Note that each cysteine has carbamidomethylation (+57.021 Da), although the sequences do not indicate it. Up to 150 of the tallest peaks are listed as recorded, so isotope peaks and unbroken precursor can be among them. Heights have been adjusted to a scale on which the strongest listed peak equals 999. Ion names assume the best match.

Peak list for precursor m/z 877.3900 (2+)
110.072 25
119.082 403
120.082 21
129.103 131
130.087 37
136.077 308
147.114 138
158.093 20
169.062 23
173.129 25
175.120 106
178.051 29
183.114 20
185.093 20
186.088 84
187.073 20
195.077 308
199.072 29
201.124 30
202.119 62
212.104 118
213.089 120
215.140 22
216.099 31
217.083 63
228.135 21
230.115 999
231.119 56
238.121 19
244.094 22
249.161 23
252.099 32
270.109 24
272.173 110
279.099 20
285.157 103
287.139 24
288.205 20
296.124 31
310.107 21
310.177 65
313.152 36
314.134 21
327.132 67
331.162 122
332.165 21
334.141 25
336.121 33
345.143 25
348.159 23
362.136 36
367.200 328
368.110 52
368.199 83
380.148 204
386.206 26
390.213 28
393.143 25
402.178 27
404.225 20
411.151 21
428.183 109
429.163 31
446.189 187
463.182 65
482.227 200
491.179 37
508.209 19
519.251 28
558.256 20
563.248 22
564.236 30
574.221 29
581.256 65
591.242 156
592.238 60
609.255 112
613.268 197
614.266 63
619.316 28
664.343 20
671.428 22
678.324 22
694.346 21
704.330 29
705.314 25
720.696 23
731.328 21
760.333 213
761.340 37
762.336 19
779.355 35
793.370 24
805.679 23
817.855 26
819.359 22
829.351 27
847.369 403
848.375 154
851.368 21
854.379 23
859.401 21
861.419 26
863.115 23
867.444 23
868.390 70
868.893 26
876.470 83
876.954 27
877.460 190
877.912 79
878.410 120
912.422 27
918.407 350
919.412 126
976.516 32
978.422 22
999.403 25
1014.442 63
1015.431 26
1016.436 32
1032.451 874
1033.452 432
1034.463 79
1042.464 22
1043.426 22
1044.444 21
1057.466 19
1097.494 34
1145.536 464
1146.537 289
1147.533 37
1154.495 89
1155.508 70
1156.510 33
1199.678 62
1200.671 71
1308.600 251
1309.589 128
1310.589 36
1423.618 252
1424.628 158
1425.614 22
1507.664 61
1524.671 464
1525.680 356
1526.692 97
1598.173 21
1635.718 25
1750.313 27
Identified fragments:
147.11,y1 +K
310.18,y2 +Y
367.20,y3 +G
482.23,y4 +D
613.27,y5 +M
760.33,y6 +F
847.37,y7 +S
918.41,y8 +A
1032.45,y9 +N
1145.54,y10 +I
1308.60,y11 +Y
1423.62,y12 +D
1524.67,y13 +T
230.12,b2 +TQ
331.16,b3 +T
446.19,b4 +D
609.26,b5 +Y
129.10,y1-H2O
130.09,y1-NH3
829.35,y7-H2O
1014.44,y9-H2O
1015.43,y9-NH3
1635.72,y14-NH3
212.10,b2-H2O
213.09,b2-NH3
313.15,b3-H2O
314.13,b3-NH3
428.18,b4-H2O
429.16,b4-NH3
591.24,b5-H2O
704.33,b6-H2O
705.31,b6-NH3
819.36,b7-NH3
202.12,a2
581.26,a5
868.39,precursor-H2O++
158.09,int(NA-CO)
186.09,int(NA)
199.07,int(TD-H2O)
217.08,int(TD)
228.14,int(IN)
279.10,int(DY)
327.13,int(QTD-H2O)
336.12,int(DGY)
345.14,int(QTD)
362.14,int(TDY-H2O)
380.15,int(TDY)
386.21,int(INAS)
508.21,int(QTDY)
120.08,Imm-F
136.08,Imm-Y
231.12,b2 M+1
332.17,b3 M+1
614.27,y5 M+1
761.34,y6 M+1
762.34,y6 M+2
848.38,y7 M+1
868.89,precursor-H2O++ M+1
919.41,y8 M+1
1016.44,y9-NH3 M+1
1033.45,y9 M+1
1034.46,y9 M+2
1146.54,y10 M+1
1147.53,y10 M+2
1424.63,y12 M+1
1525.68,y13 M+1
1526.69,y13 M+2
Suggested sequence: TQTDYINASFMDGYK (prob. 0.90)
Formula: C77H112N18O27S; Monoisotopic mass: 1752.7665 Da; Matched intensity: 72%; Organism: Homo sapiens; Measured neutral mass: 1752.765 Da

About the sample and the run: Source organism: Homo sapiens. Fragmentation mode: HCD.